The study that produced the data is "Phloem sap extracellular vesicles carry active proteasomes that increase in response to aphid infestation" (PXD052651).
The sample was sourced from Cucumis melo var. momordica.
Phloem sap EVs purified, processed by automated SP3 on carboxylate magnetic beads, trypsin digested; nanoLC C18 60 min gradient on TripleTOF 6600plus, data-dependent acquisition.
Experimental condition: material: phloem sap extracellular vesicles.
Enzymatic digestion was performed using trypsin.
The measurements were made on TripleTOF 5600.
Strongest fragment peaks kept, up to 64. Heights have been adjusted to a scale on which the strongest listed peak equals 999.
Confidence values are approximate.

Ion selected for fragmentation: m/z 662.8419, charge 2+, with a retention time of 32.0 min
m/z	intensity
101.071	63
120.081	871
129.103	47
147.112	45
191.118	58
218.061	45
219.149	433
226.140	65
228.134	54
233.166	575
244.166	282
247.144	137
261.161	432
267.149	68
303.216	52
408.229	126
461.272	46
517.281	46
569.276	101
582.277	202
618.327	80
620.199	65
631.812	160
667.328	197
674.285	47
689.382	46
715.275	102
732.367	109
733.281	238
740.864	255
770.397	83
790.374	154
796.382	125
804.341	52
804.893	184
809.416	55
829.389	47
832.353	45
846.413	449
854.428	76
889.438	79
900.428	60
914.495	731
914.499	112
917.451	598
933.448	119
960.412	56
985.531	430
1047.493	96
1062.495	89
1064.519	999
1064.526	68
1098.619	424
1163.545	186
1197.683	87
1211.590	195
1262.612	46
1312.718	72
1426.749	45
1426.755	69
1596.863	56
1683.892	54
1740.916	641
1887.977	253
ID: IFFANNTC(cam)LPK (99%)
PTMs: carbamidomethylation on C8
Molecular formula: C61H93N15O16S
Precursor error: +3.5 ppm
Share of listed intensity explained: 43%
Backbone bonds with an ion: 9 of 10
Neutral mass: 1323.669 Da
Peak identities:
* 120.081 = immonium F
* 129.103 = y1-H2O
* 147.112 = y1
* 233.166 = a2
* 244.166 = y2
* 261.161 = b2
* 408.229 = b3
* 517.281 = y4
* 618.327 = y5
* 732.367 = y6
* 829.389 = y7-NH3
* 846.413 = y7
* 900.428 = y8-NH3
* 917.451 = y8
* 1047.493 = y9-NH3
* 1064.519 = y9
* 1211.590 = y10